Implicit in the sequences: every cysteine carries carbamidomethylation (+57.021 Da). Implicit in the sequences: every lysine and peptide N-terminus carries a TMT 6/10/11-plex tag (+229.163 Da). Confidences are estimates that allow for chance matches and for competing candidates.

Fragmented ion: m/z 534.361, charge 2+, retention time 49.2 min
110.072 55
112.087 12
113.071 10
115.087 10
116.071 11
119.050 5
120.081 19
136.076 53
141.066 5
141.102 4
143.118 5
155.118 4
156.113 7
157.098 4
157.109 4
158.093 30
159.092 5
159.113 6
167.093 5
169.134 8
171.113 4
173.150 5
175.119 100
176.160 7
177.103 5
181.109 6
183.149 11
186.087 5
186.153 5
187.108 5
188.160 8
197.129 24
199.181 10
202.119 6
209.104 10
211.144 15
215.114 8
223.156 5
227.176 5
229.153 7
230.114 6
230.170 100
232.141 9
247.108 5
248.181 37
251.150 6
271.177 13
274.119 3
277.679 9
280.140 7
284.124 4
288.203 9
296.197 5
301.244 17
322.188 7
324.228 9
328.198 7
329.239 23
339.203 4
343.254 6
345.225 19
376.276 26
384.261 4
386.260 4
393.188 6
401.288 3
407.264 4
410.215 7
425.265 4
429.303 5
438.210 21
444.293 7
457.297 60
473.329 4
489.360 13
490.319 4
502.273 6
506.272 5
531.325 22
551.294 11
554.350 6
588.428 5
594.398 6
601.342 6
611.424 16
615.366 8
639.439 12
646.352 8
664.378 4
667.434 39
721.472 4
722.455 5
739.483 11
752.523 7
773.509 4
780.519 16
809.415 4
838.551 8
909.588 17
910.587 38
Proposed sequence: VQPLILR
Posterior probability: 99%
Other candidates: -
Modified residues: only the fixed ones
Calculated monoisotopic mass: 1066.7066 Da
Bonds covered: 6 of 6
Ion assignments: 175.119 y1, 288.203 y2, 401.288 y3, 611.424 y5, 739.483 y6, 329.239 b1, 457.297 b2, 554.350 b3, 667.434 b4, 780.519 b5, 157.109 y1-H2O, 158.093 y1-NH3, 271.177 y2-NH3, 384.261 y3-NH3, 594.398 y5-NH3, 722.455 y6-NH3, 301.244 a1, 429.303 a2, 639.439 a4, 752.523 a5, 324.228 PLI internal, 339.203 QPL internal, 112.087 Imm-R-NH3, 230.170 whole tag

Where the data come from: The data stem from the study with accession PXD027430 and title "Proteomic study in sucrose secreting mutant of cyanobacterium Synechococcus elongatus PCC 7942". The sample originates from Synechococcus elongatus PCC 7942 = FACHB-805. Sample conditions: strain: PCC 7942. Proteins were subjected to digestion with trypsin. Analysis was carried out on Q Exactive HF.